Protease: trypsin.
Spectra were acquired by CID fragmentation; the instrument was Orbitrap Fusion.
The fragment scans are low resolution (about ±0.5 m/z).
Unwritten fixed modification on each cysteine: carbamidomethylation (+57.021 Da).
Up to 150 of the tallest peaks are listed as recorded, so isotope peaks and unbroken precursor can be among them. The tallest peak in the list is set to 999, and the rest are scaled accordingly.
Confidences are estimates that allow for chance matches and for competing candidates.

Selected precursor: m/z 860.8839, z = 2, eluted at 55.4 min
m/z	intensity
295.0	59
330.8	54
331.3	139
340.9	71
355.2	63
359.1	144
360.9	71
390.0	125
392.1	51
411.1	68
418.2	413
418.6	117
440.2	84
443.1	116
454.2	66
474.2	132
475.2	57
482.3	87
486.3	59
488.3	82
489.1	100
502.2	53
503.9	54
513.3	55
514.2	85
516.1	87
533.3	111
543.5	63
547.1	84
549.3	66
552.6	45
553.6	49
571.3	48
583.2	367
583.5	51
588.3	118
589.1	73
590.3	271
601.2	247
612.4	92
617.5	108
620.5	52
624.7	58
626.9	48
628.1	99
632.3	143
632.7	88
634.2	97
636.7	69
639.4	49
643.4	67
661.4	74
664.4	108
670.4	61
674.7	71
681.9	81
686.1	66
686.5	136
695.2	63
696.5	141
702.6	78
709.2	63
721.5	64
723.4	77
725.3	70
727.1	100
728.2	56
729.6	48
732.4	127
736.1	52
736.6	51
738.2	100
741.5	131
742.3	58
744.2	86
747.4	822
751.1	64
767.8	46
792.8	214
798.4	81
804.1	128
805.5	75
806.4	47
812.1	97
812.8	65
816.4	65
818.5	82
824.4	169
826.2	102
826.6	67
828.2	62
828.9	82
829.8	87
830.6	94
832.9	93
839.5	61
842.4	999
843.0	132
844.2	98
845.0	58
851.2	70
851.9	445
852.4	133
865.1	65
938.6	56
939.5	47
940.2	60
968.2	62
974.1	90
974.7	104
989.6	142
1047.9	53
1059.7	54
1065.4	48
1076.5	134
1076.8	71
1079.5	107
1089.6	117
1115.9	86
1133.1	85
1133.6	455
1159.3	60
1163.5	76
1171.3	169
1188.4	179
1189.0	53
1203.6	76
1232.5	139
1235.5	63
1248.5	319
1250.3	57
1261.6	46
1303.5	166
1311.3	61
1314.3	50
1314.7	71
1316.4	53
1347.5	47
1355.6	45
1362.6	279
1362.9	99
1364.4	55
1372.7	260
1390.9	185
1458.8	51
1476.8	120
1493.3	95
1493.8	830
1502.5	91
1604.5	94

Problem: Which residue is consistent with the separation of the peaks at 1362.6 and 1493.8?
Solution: The gap amounts to 131.2; the matching residue is methionine (M) at residue mass 131.0.

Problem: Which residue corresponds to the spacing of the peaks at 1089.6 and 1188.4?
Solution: Subtraction gives 98.8, which matches the residue mass of valine (V) (99.1).

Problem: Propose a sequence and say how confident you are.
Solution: VQMNDGSEIDVDSPSK
Posterior probability: 0.99

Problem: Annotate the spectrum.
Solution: y3 or a3 (331.3), b3 (359.1), y4 (418.2), y5 (533.3), b5-NH3 (571.3), b5 (588.3), b6-NH3 (628.1), y6 (632.3), y13 2+ (681.9), b7 (732.4), y7 (747.4), precursor-H2O 2+ (851.9), y9 (989.6), y10 (1076.5), b10 (1089.6), y11 (1133.6), b11 (1188.4), y12 (1248.5), b12 (1303.5), y13 (1362.6), y14 (1493.8)

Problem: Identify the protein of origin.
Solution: Translation factor GUF1 homolog, mitochondrial (AB1Y20_017696, A0AB34JQ63), residues 422 to 437.